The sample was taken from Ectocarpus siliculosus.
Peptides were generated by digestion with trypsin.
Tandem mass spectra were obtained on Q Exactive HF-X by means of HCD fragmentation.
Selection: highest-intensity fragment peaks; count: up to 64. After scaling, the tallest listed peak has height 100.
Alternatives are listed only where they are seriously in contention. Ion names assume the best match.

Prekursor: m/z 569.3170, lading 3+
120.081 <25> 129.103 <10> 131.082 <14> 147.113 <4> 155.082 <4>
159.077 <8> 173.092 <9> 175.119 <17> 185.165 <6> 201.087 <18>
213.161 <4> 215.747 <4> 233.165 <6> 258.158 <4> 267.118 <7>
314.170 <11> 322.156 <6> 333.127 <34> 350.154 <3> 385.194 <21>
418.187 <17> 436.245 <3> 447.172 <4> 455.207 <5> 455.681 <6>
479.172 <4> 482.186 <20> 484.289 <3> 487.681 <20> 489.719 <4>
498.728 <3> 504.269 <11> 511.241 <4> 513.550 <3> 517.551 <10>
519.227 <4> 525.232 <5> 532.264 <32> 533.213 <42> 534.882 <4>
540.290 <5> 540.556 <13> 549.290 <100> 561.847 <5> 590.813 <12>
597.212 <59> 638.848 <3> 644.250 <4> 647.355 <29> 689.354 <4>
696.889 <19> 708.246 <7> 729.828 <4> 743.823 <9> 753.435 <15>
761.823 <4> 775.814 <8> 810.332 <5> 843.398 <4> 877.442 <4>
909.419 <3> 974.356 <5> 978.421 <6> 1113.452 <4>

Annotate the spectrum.
175.119 = y1 +R, 436.245 = y7^2, 540.290 = y9^2 +AH, 590.813 = y10^2 +T, 647.355 = y11^2 +L, 696.889 = y12^2 +V, 753.435 = y13^2 +L, 201.087 = b2 +AE, 314.170 = b3 +L, 638.848 = y11-NH3^2, 173.092 = a2

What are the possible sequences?
- AELVLTAHPTEVNRR	very high, 99%

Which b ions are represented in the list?
b2 and b3.